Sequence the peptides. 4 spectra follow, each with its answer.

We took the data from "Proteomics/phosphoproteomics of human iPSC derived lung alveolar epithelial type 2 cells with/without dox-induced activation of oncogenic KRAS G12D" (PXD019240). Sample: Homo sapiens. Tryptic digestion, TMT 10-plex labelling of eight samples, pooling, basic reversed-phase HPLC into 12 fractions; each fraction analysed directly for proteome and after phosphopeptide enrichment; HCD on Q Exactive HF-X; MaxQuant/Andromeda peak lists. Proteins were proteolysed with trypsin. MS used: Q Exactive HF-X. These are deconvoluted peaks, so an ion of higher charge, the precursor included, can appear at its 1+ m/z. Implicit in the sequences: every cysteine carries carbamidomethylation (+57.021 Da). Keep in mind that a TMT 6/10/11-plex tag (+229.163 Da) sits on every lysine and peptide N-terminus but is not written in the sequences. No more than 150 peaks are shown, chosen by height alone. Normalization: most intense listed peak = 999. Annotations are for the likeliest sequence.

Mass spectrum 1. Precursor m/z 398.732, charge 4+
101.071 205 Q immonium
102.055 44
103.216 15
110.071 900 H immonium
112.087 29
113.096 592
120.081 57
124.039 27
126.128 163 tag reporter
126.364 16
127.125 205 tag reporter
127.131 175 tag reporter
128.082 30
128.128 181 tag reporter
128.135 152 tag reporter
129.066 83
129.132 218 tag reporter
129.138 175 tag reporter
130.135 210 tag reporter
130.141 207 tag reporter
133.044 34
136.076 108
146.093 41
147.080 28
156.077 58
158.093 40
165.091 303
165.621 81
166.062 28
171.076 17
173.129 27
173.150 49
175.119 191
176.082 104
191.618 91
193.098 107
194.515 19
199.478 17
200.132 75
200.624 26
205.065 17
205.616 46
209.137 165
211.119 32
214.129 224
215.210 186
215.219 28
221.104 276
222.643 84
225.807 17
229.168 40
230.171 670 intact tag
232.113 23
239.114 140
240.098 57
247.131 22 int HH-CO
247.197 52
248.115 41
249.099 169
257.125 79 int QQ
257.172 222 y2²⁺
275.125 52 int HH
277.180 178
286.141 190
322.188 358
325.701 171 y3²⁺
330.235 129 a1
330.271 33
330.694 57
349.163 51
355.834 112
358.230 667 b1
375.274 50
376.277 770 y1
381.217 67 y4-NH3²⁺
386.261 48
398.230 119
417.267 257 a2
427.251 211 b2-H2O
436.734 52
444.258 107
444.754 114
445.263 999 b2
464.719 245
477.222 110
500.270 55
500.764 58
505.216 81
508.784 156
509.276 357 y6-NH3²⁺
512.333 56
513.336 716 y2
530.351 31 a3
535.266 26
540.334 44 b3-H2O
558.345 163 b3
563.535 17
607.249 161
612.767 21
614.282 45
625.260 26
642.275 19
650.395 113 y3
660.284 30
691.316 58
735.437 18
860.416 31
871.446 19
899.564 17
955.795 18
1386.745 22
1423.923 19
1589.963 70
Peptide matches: {"QSLQQQHHK": 0.99}
Intensity explained: 56%; Cleavages seen: 6 of 8; Precursor neutral mass: 1590.899 Da

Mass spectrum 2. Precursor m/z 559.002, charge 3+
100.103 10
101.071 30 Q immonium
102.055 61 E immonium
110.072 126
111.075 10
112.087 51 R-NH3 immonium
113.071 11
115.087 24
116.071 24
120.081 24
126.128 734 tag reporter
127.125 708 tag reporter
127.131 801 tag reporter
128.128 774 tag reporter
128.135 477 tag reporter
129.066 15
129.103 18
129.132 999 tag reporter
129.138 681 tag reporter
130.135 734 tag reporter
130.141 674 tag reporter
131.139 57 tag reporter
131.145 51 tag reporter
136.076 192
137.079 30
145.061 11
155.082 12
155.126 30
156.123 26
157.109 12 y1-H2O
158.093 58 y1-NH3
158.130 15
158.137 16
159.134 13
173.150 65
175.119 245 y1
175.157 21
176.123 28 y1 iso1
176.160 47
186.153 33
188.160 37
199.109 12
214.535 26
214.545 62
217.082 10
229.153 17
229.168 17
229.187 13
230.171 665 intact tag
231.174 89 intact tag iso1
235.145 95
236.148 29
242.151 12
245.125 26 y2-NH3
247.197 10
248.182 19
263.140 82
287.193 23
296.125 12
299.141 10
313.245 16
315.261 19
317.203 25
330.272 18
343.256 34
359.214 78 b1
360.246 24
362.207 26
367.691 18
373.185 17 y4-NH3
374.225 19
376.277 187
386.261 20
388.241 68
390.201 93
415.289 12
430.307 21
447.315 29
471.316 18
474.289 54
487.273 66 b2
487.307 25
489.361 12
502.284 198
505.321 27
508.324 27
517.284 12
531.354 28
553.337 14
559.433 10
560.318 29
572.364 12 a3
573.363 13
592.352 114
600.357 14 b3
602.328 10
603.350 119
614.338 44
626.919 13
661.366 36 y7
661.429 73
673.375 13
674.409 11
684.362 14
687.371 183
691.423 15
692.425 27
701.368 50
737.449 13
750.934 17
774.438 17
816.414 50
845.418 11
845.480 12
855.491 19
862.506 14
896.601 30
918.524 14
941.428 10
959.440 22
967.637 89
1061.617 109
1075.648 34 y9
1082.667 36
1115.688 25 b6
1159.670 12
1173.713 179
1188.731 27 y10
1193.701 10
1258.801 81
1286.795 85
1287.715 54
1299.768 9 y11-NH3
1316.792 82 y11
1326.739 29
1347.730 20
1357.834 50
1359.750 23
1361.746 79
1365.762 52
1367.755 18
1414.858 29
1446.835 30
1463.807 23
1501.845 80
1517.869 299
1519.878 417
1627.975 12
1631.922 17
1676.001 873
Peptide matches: {"EQLGKTGIAGSR": 0.90}
Intensity explained: 58%; Cleavages seen: 6 of 11; Precursor neutral mass: 1673.984 Da

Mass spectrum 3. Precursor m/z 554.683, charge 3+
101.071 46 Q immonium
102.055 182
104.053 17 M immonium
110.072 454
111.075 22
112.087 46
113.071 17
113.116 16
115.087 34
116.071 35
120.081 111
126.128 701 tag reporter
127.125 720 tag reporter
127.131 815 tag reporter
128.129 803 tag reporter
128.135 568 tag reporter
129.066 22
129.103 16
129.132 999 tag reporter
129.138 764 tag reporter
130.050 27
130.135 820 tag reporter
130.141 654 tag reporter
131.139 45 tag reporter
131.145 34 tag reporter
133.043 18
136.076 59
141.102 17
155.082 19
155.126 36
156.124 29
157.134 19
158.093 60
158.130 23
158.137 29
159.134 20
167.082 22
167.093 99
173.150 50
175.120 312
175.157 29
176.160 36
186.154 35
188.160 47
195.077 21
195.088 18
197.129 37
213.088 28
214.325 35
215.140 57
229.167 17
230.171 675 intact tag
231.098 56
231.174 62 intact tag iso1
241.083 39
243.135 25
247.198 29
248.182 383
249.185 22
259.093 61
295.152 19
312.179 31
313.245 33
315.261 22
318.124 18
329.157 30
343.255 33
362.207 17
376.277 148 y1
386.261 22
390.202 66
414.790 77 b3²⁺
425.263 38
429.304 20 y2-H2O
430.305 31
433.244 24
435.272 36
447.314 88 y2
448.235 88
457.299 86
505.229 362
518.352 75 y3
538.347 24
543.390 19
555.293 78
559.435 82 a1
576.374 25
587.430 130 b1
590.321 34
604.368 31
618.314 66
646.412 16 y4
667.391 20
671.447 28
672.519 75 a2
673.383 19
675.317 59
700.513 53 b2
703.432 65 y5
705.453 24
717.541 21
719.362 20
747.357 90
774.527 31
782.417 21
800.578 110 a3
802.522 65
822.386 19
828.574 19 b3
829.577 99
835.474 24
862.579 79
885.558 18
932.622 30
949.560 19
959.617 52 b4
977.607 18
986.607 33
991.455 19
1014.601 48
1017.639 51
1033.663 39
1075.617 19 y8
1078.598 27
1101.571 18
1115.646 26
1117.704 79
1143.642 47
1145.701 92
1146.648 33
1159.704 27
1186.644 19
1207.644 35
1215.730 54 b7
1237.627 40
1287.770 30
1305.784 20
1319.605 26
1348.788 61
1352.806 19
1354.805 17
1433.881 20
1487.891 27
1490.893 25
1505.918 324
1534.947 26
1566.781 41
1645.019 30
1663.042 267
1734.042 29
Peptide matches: {"KLQMGQAAK": 0.90}
Intensity explained: 58%; Cleavages seen: 8 of 8; Precursor neutral mass: 1661.027 Da

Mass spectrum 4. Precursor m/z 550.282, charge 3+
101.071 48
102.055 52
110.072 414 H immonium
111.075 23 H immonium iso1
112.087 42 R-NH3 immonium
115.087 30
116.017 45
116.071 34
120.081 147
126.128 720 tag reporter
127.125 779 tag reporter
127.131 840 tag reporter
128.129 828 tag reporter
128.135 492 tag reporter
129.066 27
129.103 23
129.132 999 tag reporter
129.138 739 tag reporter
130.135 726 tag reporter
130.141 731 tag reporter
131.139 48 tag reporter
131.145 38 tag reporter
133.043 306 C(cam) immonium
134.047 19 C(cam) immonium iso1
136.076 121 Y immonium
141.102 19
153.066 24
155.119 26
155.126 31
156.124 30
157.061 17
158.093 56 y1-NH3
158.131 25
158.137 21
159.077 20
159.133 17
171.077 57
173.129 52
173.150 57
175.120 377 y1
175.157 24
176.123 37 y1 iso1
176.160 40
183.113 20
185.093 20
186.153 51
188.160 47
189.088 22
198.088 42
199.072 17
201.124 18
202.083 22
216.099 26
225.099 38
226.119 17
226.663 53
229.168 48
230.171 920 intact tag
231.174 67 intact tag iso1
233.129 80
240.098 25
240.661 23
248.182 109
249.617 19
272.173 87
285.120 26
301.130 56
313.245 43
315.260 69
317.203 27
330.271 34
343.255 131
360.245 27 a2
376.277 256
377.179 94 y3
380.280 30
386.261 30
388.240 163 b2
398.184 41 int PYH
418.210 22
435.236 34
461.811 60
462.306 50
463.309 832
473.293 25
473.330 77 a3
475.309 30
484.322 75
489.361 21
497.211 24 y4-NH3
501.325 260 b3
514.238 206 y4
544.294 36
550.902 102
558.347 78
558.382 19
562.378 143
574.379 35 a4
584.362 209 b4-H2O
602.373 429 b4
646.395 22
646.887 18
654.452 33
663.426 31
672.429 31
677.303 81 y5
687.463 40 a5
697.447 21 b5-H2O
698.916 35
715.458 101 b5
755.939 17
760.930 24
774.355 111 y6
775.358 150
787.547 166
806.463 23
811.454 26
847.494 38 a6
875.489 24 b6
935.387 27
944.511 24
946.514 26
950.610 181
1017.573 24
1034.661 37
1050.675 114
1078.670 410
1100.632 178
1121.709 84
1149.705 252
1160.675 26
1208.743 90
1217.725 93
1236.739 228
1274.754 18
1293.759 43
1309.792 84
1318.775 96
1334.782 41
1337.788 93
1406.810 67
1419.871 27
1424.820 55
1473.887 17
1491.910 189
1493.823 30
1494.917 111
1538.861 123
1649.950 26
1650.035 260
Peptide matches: {"GTLTLCPYHSDR": 0.99}
Intensity explained: 60%; Cleavages seen: 9 of 11; Precursor neutral mass: 1647.824 Da